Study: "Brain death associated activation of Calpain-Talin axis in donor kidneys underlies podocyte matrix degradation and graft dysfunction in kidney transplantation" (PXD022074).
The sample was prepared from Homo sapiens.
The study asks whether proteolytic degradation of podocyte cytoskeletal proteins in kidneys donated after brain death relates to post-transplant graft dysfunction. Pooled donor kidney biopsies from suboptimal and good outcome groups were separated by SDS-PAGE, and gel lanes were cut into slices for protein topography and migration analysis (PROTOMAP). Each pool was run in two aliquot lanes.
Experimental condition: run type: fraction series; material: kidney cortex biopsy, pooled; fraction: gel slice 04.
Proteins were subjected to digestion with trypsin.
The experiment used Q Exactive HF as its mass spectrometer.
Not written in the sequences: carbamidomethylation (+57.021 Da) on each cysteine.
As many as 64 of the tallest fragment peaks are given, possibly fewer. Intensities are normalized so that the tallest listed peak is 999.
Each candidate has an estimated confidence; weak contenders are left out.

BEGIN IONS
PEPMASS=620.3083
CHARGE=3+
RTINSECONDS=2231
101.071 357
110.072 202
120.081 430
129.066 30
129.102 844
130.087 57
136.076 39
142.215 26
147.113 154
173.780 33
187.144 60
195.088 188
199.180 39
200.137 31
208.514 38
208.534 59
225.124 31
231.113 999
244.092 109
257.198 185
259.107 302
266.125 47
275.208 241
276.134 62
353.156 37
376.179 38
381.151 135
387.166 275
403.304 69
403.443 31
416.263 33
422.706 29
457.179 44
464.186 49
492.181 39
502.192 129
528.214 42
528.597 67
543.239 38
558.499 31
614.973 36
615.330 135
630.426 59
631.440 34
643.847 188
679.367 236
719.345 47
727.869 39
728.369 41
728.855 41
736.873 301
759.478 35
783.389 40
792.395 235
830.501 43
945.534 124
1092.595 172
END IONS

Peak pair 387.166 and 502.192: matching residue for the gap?
The two peaks differ by 115.026; this matches aspartate (D), residue mass 115.027.

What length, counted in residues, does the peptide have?
16 amino acid residues.

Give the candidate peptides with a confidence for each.
1. [-17.0265]-QFQDAGHFDAENIKKK 0.99

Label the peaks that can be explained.
immonium Q (101.071), immonium H (110.072), immonium F (120.081), AG internal (129.066), y1-H2O (129.102), y1-NH3 (130.087), y1 (147.113), GH internal (195.088), a2 (231.113), QD internal (244.092), y2-H2O (257.198), b2 (259.107), AGH internal (266.125), y2 (275.208), FQ internal (276.134), DAGH internal (381.151), b3 (387.166), y3 (403.304), GHFD internal (457.179), b4 (502.192), y10^2 (615.330), y5 (630.426), y11^2 (643.847), y12^2 (679.367), y13-H2O^2 (727.869), y13-NH3^2 (728.369), y13^2 (736.873), y6 (759.478), y14-NH3^2 (792.395), y7 (830.501), y8 (945.534), y9 (1092.595)

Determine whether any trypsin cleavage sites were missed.
Yes, 2: after K14 and K15.

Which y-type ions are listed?
y1, y2, y3, y5, y6, y7, y8, y9, y10, y11, y12 and y13.

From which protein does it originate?
Spectrin alpha chain, non-erythrocytic 1 (SPTAN1, Q13813), residues 743 to 758.